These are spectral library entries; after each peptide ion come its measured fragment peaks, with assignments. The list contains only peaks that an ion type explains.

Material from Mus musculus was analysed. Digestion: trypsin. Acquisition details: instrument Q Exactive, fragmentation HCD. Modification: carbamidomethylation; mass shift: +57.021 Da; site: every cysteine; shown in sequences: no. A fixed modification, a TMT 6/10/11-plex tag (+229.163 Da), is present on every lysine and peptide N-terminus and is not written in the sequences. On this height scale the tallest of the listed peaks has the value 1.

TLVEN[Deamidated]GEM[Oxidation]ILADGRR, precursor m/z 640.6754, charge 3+
• [102.056, 0.22] <immonium E>
• [112.087, 0.17] <immonium R-NH3>
• [157.109, 0.06] <y(1)-H2O>
• [158.093, 0.11] <y(1)-NH3>
• [175.119, 1.00] <y(1)>
• [187.072, 0.09] <int(GE)>
• [194.625, 0.82] <y(3)++>
• [214.130, 0.06] <int(GR)>
• [230.170, 0.61] <whole tag>
• [302.099, 0.12] <int(EN[Deamidated]G)>
• [303.223, 0.11] <a(1)>
• [331.218, 0.34] <b(1)>
• [371.216, 0.20] <y(3)-NH3>
• [388.242, 0.22] <y(3)>
• [400.194, 0.07] <int(ADGR)>
• [400.741, 0.07] <y(7)++>
• [416.307, 0.06] <a(2)>
• [444.303, 0.51] <b(2)>
• [486.243, 0.07] <y(4)-NH3>
• [515.376, 0.06] <a(3)>
• [543.371, 0.51] <b(3)>
• [556.295, 0.12] <y(5)-H2O>
• [557.278, 0.15] <y(5)-NH3>
• [619.341, 0.25] <p-CH4SO+++>
• [669.383, 0.10] <y(6)-H2O>
• [670.364, 0.17] <y(6)-NH3>
• [672.414, 0.45] <b(4)>
• [787.440, 0.41] <b(5)>
• [844.464, 0.19] <b(6)>
• [973.504, 0.30] <b(7)>
• [1056.544, 0.13] <b(8)-CH4SO>
Match confidence: very high

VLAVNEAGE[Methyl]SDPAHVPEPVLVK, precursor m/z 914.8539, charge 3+
• [110.072, 1.00] <immonium H>
• [169.134, 0.09] <int(VP-CO)>
• [197.129, 0.09] <int(VP)>
• [199.108, 0.03] <int(PE-CO)>
• [201.087, 0.03] <int(EA)>
• [209.140, 0.12] <int(HV-CO)>
• [227.103, 0.09] <int(PE)>
• [230.171, 0.44] <whole tag>
• [237.135, 0.07] <int(HV)>
• [301.244, 0.09] <a(1)>
• [306.156, 0.16] <int(PAH)>
• [310.213, 0.09] <int(PVL)>
• [329.239, 0.17] <b(1)>
• [376.276, 0.43] <y(1)>
• [405.225, 0.05] <int(PAHV)>
• [409.282, 0.03] <int(PVLV)>
• [423.225, 0.05] <int(VPEP)>
• [442.323, 0.15] <b(2)>
• [475.345, 0.22] <y(2)>
• [513.361, 0.23] <b(3)>
• [536.308, 0.05] <int(PEPVL)>
• [588.429, 0.26] <y(3)>
• [612.429, 0.20] <b(4)>
• [631.324, 0.03] <int(PAHVPE)>
• [635.377, 0.04] <int(PEPVLV)>
• [726.473, 0.09] <b(5)>
• [784.550, 0.32] <y(5)>
• [817.425, 0.06] <b(14)++>
• [855.516, 0.19] <b(6)>
• [926.552, 0.12] <b(7)>
• [983.574, 0.13] <b(8)>
• [1010.646, 0.47] <y(7)>
• [1109.715, 0.03] <y(8)>
• [1126.632, 0.06] <b(9)>
• [1213.659, 0.04] <b(10)>
• [1310.675, 0.03] <b(11)-H2O>
• [1311.678, 0.03] <b(11)-H2O M+1>
• [1328.692, 0.18] <b(11)>
• [1496.780, 0.07] <b(13)>
Match confidence: high